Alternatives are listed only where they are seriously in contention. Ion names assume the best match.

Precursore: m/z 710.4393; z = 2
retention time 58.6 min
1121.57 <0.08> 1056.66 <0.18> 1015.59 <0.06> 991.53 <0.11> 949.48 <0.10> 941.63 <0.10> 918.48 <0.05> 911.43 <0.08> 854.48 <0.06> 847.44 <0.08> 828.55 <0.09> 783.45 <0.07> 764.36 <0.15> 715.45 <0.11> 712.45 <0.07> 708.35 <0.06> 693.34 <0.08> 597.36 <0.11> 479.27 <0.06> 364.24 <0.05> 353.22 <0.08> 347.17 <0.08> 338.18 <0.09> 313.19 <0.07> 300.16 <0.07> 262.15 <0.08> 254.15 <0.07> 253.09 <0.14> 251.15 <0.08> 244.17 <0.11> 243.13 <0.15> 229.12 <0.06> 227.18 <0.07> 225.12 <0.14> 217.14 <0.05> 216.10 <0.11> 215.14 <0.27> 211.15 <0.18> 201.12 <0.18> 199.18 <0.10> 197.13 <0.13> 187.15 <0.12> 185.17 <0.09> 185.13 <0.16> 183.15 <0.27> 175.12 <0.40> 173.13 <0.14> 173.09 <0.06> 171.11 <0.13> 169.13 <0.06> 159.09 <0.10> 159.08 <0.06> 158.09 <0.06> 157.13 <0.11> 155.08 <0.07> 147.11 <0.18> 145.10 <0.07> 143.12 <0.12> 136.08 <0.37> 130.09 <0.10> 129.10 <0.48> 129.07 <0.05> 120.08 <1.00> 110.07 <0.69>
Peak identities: 175.12 -> y1 | 715.45 -> y6 | 828.55 -> y7 | 941.63 -> y8 | 1056.66 -> y9 | 597.36 -> y10 2+ | 227.18 -> b2 | 364.24 -> b3 | 479.27 -> b4 | 353.22 -> b6 2+ | 158.09 -> y1-NH3 | 199.18 -> a2 | 110.07 -> immonium H
Interpretation: LLHDLIVQSLLR, probability 90%
Calculated mass: 1418.8609 Da
Precursor error: +2.2 ppm
Bond coverage: 6 of 11
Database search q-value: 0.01

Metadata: Protease for the digest: trypsin. The spectra were recorded with HCD fragmentation.